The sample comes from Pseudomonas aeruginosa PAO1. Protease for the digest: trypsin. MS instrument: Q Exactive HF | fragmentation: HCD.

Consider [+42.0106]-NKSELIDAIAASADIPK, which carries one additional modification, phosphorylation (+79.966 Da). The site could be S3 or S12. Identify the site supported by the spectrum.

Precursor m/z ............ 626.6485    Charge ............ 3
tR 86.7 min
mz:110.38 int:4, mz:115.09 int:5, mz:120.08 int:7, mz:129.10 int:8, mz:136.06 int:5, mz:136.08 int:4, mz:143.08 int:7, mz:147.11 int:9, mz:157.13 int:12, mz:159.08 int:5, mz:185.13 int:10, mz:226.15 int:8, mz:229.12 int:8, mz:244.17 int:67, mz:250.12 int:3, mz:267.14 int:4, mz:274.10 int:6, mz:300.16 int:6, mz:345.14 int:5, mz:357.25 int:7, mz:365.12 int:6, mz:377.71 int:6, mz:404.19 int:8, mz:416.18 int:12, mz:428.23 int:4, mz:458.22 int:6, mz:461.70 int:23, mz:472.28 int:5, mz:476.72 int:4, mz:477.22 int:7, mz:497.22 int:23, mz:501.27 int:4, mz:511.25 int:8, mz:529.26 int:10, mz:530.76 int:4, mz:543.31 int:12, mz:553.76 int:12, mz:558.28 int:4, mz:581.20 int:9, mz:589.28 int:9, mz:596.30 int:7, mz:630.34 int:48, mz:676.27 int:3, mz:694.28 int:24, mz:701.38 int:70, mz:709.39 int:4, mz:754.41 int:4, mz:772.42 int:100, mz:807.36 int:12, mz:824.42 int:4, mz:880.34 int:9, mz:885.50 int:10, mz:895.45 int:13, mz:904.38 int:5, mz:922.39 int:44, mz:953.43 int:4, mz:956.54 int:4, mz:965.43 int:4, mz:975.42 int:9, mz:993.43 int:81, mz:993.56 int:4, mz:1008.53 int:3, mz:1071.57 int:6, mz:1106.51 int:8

Compatible with y7 at 701.38, y8 at 772.42 and b8 at 993.43: S3. Not compatible: S12. The site of modification is S3; the peptide is [+42.0106]-NKS[+79.9663]ELIDAIAASADIPK.

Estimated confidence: 0.99
Marked peaks: y1 = 147.11 | y2 = 244.17 | y3 = 357.25 | y4 = 472.28 | y5 = 543.31 | y6 = 630.34 | y7 = 701.38 | y8 = 772.42 | y9 = 885.50 | y10 = 956.54 | y11 = 1071.57 | b2(2+) = 143.08 | b4 = 581.20 | b5 = 694.28 | b6 = 807.36 | b6(2+) = 404.19 | b7 = 922.39 | b7(2+) = 461.70 | b8 = 993.43 | b8(2+) = 497.22 | b9 = 1106.51 | b9(2+) = 553.76 | b10(2+) = 589.28 | y1-H2O = 129.10 | y2-H2O = 226.15 | y8-H2O = 754.41 | y8-H2O(2+) = 377.71 | b2-H2O = 267.14 | b5-H3PO4 = 596.30 | b5-H2O = 676.27 | b6-H3PO4 = 709.39 | b7-H3PO4 = 824.42 | b7-H2O = 904.38 | b8-H3PO4 = 895.45 | b8-H2O = 975.42 | b9-H3PO4 = 1008.53 | a8 = 965.43 | int(AI-CO) = 157.13 | int(AS) = 159.08 | int(AI) = 185.13 | int(ID) = 229.12 | int(SAD) = 274.10 | int(IDA) = 300.16 | int(ASAD) = 345.14